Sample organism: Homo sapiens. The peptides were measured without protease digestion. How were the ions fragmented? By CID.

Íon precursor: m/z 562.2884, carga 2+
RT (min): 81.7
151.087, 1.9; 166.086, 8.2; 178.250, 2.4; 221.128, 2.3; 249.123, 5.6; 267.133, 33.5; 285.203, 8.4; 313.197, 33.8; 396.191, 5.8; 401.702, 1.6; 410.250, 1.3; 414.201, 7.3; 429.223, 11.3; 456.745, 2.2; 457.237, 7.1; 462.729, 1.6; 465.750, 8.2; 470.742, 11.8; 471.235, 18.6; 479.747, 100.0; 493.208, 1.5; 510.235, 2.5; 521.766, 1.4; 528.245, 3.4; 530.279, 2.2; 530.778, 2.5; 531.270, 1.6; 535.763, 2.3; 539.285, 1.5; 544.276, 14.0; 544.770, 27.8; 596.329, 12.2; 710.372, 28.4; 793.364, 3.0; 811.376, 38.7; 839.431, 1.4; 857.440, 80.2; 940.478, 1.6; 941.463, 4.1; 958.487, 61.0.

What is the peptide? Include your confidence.
RGVPWNFTF
Estimated confidence: very high

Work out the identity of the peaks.
166.086 y1; 249.123 y2-H2O; 267.133 y2; 285.203 a3; 313.197 b3; 396.191 y3-H2O; 410.250 b4; 414.201 y3; 429.223 b7^2+; 470.742 b8-H2O^2+; 471.235 b8-NH3^2+; 479.747 b8^2+; 510.235 y4-H2O; 528.245 y4; 596.329 b5; 710.372 b6; 793.364 y6-H2O; 811.376 y6; 839.431 b7-H2O; 857.440 b7; 940.478 b8-H2O; 941.463 b8-NH3; 958.487 b8

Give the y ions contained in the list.
y1, y2, y3, y4 and y6.

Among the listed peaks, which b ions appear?
b3, b4, b5, b6, b7 and b8.

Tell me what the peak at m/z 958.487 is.
The m/z 958.487 peak is b8, meaning the first 8 residues (RGVPWNFT), charge 1+.

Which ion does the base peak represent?
Ion: b8^2+. m/z: 479.747. Corresponds to the first 8 residues (RGVPWNFT), charge 2+.